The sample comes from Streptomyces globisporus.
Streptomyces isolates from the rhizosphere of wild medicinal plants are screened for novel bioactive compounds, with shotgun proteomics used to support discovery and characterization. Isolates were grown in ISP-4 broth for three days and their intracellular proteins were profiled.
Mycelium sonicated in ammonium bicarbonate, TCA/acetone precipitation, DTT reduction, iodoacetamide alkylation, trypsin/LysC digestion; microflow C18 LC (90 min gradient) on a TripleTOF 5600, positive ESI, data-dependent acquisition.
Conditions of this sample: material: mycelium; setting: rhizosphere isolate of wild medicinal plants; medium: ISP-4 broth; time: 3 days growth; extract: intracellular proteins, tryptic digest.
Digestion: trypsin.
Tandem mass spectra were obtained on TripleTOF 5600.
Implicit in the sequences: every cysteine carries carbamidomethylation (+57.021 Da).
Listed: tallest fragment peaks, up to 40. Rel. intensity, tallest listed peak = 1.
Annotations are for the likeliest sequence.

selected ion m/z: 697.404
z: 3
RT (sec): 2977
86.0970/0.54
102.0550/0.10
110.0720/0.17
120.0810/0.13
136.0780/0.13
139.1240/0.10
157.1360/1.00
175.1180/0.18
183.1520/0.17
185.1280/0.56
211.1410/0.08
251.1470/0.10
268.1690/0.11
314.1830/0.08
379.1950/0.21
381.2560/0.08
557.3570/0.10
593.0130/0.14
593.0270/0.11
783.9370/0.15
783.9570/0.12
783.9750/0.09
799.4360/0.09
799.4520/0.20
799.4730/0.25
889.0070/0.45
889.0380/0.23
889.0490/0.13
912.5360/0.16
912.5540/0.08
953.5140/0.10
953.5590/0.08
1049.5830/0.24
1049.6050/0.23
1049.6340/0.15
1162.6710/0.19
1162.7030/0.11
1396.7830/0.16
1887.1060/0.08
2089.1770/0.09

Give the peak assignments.
175.1180 [y1]; 799.4730 [y7]; 912.5540 [y8]; 1049.6050 [y9]; 1162.7030 [y10]; 1396.7830 [y12]; 783.9570 [y14^2+]; 889.0070 [y16^2+]; 593.0130 [y16^3+]; 953.5590 [y17^2+]; 185.1280 [b2]; 157.1360 [a2]; 86.0970 [imm L/I]; 102.0550 [imm E]; 110.0720 [imm H]; 136.0780 [imm Y]

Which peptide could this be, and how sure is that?
AIEPLGLAYLHILEATPIR (confidence 0.99)